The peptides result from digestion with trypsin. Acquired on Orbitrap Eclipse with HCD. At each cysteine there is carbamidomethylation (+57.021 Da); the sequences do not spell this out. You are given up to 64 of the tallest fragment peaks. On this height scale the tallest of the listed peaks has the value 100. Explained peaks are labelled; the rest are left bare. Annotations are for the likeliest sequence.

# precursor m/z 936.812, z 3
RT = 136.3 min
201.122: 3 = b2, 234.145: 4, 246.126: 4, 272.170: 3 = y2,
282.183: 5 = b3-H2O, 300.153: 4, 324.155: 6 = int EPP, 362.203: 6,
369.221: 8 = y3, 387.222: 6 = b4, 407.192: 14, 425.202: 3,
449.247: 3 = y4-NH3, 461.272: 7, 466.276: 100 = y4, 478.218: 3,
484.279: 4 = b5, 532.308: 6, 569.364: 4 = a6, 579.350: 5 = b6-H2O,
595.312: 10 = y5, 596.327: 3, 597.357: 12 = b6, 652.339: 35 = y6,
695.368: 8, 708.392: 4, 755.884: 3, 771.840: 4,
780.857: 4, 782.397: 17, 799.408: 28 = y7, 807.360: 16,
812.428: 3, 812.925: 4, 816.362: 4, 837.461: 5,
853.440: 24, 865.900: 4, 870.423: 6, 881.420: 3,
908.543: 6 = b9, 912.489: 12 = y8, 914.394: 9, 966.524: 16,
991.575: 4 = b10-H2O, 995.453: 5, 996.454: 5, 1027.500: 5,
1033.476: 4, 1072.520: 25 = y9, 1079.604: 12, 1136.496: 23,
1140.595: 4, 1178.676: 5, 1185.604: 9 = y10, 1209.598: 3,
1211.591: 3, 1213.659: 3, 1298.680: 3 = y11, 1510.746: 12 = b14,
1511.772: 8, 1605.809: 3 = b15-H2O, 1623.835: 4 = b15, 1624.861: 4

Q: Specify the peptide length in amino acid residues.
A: 25 residues long.

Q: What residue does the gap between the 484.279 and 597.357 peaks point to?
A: The match is leucine or isoleucine (L/I): gap 113.078, residue mass 113.084.

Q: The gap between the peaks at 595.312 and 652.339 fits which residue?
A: Subtraction gives 57.027, which matches the residue mass of glycine (G) (57.021).

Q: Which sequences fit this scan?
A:
  LSVSPLPTLTQEDELLCLFGEPPPR (prob. 90%)

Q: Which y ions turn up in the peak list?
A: y2, y3, y4, y5, y6, y7, y8, y9, y10 and y11.